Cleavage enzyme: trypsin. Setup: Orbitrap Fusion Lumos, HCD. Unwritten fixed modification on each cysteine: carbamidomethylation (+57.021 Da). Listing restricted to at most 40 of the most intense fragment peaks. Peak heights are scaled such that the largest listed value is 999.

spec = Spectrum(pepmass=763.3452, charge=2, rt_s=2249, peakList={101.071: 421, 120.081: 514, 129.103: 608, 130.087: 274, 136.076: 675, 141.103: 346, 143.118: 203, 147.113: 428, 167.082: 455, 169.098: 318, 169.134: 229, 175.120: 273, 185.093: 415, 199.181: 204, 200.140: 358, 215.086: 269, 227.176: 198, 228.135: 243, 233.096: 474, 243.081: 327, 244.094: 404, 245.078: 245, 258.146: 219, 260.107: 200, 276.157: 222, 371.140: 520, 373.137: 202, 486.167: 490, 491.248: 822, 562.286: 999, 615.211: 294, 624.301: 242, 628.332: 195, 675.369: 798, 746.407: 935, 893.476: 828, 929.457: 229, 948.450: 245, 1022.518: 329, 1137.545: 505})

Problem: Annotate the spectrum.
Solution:
| m/z | ion |
|---|---|
| 147.113 | y1 +K |
| 276.157 | y2 +E |
| 491.248 | y4 +SQ |
| 562.286 | y5 +A |
| 675.369 | y6 +L |
| 746.407 | y7 +A |
| 893.476 | y8 +F |
| 1022.518 | y9 +E |
| 1137.545 | y10 +D |
| 129.103 | y1-H2O |
| 130.087 | y1-NH3 |
| 258.146 | y2-H2O |
| 624.301 | y11-H2O++ |
| 243.081 | b2-H2O |
| 371.140 | b3-H2O |
| 486.167 | b4-H2O |
| 615.211 | b5-H2O |
| 233.096 | a2 |
| 244.094 | internal QD |
| 245.078 | internal DE |
| 260.107 | internal MQ |
| 373.137 | internal QDE |
| 101.071 | imm(Q) |
| 120.081 | imm(F) |

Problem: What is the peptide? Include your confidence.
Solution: EMQDEFALASQEK
Confidence in the match: very high

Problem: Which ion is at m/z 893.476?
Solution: m/z 893.476 is y8: the last 8 residues (FALASQEK), charge 1+.

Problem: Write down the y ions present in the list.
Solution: y1, y2, y4, y5, y6, y7, y8, y9 and y10.